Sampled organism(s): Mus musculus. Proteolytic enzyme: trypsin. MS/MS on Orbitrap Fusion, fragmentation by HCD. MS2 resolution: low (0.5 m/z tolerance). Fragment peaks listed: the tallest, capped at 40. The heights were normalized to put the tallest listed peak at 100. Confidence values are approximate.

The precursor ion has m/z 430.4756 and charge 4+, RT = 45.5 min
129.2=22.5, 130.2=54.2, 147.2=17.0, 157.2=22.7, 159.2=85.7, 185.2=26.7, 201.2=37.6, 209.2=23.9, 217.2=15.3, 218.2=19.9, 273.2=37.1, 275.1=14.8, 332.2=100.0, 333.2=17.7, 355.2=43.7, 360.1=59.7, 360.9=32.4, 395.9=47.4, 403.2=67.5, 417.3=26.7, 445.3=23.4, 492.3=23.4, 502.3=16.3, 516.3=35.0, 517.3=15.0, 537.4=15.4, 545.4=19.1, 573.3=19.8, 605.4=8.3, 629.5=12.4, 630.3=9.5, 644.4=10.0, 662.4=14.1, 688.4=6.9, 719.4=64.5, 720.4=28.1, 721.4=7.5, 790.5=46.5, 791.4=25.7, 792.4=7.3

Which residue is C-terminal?
Lysine, written K.

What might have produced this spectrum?
#1 ICDIAINWAGGLHHAK: secure, 99%

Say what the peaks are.
b3 332.2
W immonium 159.2
y7 719.4
y7++ 360.1
y1-NH3 130.2
y8++ 395.9
y8 790.5
y3 355.2
y2-NH3 201.2
b5 516.3
y7 13C 720.4
a4 417.3
y8 13C 791.4
y4 492.3
b4 445.3
y1-H2O 129.2
y2 218.2
y1 147.2
b2 217.2
b5 13C 517.3
y6 662.4
b6 or y12-NH3++ 629.5
y6-H2O 644.4
y5 605.4

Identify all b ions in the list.
b2, b3, b4 and b5.

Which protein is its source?
Histone deacetylase 3 (Hdac3, O88895), residues 122 to 137.